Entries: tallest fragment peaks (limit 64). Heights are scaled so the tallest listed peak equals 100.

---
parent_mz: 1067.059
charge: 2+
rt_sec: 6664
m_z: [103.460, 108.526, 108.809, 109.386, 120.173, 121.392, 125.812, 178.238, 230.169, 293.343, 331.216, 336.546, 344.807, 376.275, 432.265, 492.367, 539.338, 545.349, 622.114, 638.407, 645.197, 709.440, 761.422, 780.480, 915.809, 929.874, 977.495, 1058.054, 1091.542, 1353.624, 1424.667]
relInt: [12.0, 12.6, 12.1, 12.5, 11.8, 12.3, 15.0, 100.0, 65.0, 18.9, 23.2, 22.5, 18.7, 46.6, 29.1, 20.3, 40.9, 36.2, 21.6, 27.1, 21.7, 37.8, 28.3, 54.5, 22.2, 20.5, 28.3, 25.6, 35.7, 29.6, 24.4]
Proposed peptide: [TMT6plex]-TTLSESENFDAAVYK[TMT6plex]
Assignment confidence: 99%
Next best: none
Mods: a TMT 6/10/11-plex tag on the N-terminus and a TMT 6/10/11-plex tag on K15
Chemical formula: C89[13C]8H151N19[15N]2O32
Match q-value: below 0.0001
Protein: N-acylethanolamine-hydrolyzing acid amidase (NAAA, A0ABI7X3P4)
Taxon: Felis catus
Annotated peaks: y1 376.275; y2 539.338; y3 638.407; y4 709.440; y5 780.480; b1 331.216; b2 432.265; b3 545.349; b5 761.422; b7 977.495; b8 1091.542; b10 1353.624; b11 1424.667; p-H2O(2+) 1058.054; whole tag 230.169

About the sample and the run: The sample was prepared from Felis catus. Recorded for this sample: material: kidney cortex. Digestion: trypsin. Instrument for these spectra: Orbitrap Fusion Lumos.